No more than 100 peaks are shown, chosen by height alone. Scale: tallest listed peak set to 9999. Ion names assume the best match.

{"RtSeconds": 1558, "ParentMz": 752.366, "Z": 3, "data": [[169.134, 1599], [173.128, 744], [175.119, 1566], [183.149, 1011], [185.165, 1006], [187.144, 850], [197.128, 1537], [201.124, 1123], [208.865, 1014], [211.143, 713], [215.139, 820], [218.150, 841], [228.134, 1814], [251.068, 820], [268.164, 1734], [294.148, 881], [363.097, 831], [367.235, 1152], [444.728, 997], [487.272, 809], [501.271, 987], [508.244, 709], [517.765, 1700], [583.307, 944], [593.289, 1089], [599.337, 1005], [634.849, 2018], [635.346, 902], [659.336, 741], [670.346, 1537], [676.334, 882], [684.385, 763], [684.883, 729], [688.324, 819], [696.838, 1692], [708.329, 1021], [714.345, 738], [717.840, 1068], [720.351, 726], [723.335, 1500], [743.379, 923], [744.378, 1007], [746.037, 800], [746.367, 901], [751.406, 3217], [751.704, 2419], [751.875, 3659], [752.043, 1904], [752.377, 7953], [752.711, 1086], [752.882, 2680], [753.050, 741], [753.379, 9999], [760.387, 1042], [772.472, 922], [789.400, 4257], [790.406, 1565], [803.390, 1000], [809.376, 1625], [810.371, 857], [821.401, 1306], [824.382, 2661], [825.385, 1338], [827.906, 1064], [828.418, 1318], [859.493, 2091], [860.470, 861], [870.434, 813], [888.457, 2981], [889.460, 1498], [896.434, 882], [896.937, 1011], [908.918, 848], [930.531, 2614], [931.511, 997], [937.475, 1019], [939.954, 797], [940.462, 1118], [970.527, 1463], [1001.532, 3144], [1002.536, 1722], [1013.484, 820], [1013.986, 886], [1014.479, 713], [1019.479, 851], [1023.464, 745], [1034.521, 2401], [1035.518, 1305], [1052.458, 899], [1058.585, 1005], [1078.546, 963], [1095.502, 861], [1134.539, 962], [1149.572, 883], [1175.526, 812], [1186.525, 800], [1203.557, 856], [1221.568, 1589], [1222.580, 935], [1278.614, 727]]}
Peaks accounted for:
294.148 → y2
508.244 → y4
723.335 → y6
824.382 → y7
937.475 → y8
1034.521 → y9
517.765 → y9++
772.472 → b8
859.493 → b9
1134.539 → b11
1221.568 → b12
659.336 → y6-CH4SO
760.387 → y7-CH4SO
970.527 → y9-CH4SO
684.385 → b7-NH3
1203.557 → b12-H2O
825.385 → y7 M+1
1035.518 → y9 M+1
1222.580 → b12 M+1
ID: KLTLSASASC[Carbamidomethyl]DSPLTSQDVM[Oxidation]K, almost certain
Modified residues: carbamidomethylation on C10 and oxidation on M20; Monoisotopic mass: 2254.0821 Da; Matched intensity: 17%; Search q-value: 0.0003; Measured neutral mass: 2254.076 Da; Stretches of unproven order: K1-A8, C10-D11, S16-Q17, D18-V19, M20-K21

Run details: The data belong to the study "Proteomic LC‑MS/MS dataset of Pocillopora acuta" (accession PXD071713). Organism(s): Pocillopora acuta. Recorded for this sample: material: whole larvae (pool of 10); time: stage 4 settler. Peptides were generated by digestion with trypsin. The fragmentation method was HCD, and the measurements were made on Q Exactive HF.